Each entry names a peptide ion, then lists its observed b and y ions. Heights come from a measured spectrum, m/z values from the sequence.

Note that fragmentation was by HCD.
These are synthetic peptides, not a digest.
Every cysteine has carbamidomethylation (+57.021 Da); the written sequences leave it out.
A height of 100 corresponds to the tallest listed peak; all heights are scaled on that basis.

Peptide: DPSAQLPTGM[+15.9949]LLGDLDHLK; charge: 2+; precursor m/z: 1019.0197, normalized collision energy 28
213.09 2 [b(2)]
300.12 7 [b(3)]
371.16 9 [b(4)]
397.26 9 [y(3)]
499.21 53 [b(5)]
512.28 4 [y(4)]
612.30 100 [b(6)]
625.37 9 [y(5)]
713.37 11 [y(13)++]
740.39 2 [y(6)]
769.92 9 [y(14)++]
797.42 16 [y(7)]
833.95 4 [y(15)++]
869.46 7 [y(16)++]
910.50 7 [y(8)]
912.98 7 [y(17)++]
945.97 2 [b(18)++]
961.51 38 [y(18)++]
1023.58 4 [y(9)]
1227.64 7 [y(11)]
1240.62 2 [b(12)]
1328.69 2 [y(12)]
1425.74 69 [y(13)]
1538.82 9 [y(14)]

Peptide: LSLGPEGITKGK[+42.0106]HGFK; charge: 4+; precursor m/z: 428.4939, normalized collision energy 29
147.11 82 [y(1)]
201.12 90 [b(2)]
294.18 24 [y(2)]
315.52 6 [y(8)+++]
351.20 45 [y(3)]
371.23 7 [b(4)]
372.22 7 [y(10)+++]
447.58 47 [y(12)+++]
472.77 50 [y(8)++]
473.26 33 [b(14)+++]
488.26 35 [y(4)]
557.82 88 [y(10)++]
622.34 59 [y(11)++]
670.87 26 [y(12)++]
699.38 100 [y(13)++]
715.39 84 [y(6)]
843.48 37 [y(7)]

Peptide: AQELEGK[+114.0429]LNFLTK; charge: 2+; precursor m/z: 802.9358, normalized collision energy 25
147.11 16 [y(1)]
200.10 54 [b(2)]
248.16 34 [y(2)]
329.15 70 [b(3)]
361.24 18 [y(3)]
442.23 27 [b(4)]
508.31 15 [y(4)]
571.27 26 [b(5)]
622.36 29 [y(5)]
628.29 4 [b(6)]
638.87 11 [y(10)++]
703.39 60 [y(11)++]
735.44 42 [y(6)]
767.42 9 [y(12)++]
870.43 21 [b(7)]
977.58 16 [y(7)]
983.52 17 [b(8)]
1034.60 100 [y(8)]
1097.56 5 [b(9)]
1163.64 80 [y(9)]
1244.63 15 [b(10)]
1276.73 44 [y(10)]
1357.71 16 [b(11)]
1405.77 48 [y(11)]
1458.76 7 [b(12)]

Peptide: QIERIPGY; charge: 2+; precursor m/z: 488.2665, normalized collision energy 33
182.08 43 [y(1)]
239.10 7 [y(2)]
242.15 3 [b(2)]
336.16 83 [y(3)]
397.73 23 [b(7)++]
449.24 4 [y(4)]
527.29 16 [b(4)]
605.34 35 [y(5)]
640.38 9 [b(5)]
734.38 100 [y(6)]
847.47 17 [y(7)]